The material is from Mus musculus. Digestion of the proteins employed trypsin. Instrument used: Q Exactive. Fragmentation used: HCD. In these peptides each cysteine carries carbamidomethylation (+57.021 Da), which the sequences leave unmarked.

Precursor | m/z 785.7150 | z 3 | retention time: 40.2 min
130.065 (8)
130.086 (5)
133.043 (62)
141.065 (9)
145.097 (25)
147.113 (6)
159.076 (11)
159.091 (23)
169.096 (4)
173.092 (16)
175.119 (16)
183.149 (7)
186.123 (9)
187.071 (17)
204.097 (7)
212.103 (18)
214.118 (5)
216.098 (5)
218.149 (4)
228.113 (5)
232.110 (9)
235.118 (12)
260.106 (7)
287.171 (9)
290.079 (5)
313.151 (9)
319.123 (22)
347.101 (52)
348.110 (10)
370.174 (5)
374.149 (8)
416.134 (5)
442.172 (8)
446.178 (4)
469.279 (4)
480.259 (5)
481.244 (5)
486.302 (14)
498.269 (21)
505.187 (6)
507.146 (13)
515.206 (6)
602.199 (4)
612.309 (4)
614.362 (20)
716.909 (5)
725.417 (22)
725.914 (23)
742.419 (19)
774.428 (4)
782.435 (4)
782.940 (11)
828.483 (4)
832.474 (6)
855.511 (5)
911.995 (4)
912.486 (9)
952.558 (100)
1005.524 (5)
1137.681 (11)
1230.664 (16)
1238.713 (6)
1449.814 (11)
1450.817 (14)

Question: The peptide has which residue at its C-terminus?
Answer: R, that is, arginine.

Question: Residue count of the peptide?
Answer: 21 amino acid residues.

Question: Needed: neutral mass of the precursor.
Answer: 2354.123 Da, obtained as 3 × (m/z − 1.00728).

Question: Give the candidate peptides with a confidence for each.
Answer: GECWCVNPNTGKPIQGAPTIR
Conf.: very high

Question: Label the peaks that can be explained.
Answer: 952.558 -> y9; 133.043 -> imm C(cam); 347.101 -> b3; 725.914 -> y14^2+ 13C; 159.091 -> imm W; 725.417 -> y14^2+; 498.269 -> int PNTGK; 614.362 -> y6; 742.419 -> y7; 212.103 -> int NP; 187.071 -> b2; 175.119 -> y1; 486.302 -> y4; 1450.817 -> y14 13C; 507.146 -> int CWC; 1137.681 -> y11; 159.076 -> a2; 1449.814 -> y14; 186.123 -> y3-18^2+; 287.171 -> int TGK; 313.151 -> int PNT; 232.110 -> int CV-28; 374.149 -> int CVN; 260.106 -> int CV; 1238.713 -> y12; 290.079 -> int EC; 370.174 -> int PNTG; 214.118 -> int VN; 216.098 -> int NT; 855.511 -> y8; 169.096 -> int AP; 469.279 -> y4-17; 782.435 -> y15^2+

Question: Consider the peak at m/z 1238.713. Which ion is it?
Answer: m/z 1238.713 = y12; the last 12 residues (TGKPIQGAPTIR), charge 1+.

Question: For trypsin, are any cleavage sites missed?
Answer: No missed cleavages.